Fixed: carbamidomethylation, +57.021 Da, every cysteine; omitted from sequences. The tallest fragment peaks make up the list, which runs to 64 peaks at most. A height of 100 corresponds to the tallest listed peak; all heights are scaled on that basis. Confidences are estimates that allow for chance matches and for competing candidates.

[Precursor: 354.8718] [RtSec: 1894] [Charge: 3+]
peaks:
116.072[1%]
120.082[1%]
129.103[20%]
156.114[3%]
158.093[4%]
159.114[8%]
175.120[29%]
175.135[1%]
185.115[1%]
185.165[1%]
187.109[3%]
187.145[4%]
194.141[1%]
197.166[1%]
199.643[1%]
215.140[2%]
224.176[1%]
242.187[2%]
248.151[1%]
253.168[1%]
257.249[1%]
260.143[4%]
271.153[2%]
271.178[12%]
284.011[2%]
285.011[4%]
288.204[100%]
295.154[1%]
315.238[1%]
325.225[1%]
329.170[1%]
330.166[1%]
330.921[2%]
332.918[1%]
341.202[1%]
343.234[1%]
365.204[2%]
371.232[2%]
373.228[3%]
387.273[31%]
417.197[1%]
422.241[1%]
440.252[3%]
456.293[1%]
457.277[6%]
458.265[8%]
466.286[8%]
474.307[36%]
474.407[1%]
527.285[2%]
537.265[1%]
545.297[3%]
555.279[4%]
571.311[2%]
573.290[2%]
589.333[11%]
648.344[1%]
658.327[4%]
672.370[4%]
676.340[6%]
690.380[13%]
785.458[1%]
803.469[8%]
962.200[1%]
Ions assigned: y(1) (175.12), y(2) (288.20), y(3) (387.27), y(3)(2+) (194.14), y(4) (474.31), y(5) (589.33), y(6) (690.38), y(7) (803.47), y(8)(2+) (466.29), b(2) (260.14), b(3) (373.23), b(5)(2+) (295.15), b(6) (676.34), y(1)-NH3 (158.09), y(2)-NH3 (271.18), y(4)-H2O (456.29), y(4)-NH3 (457.28), y(6)-H2O (672.37), y(7)-H2O (785.46), b(6)-H2O (658.33), a(6) (648.34), SV-CO internal (159.11), SV internal (187.11), LT-CO internal (187.15), LT internal (215.14), KL internal (242.19), KLT-H2O internal (325.23), LTD internal (330.17), KLT internal (343.23), LTDS internal (417.20), KLTD internal (458.27)
Ranking:
1) MKLTDSVLR	99%
Formula: C45H83N13O14S
Bonds covered: 8 of 8
Precursor neutral mass: 1061.594 Da
Stretches of unproven order: none

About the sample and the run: The analysed material came from Homo sapiens. Protein digestion was performed with trypsin. MS2 fragmentation method: HCD.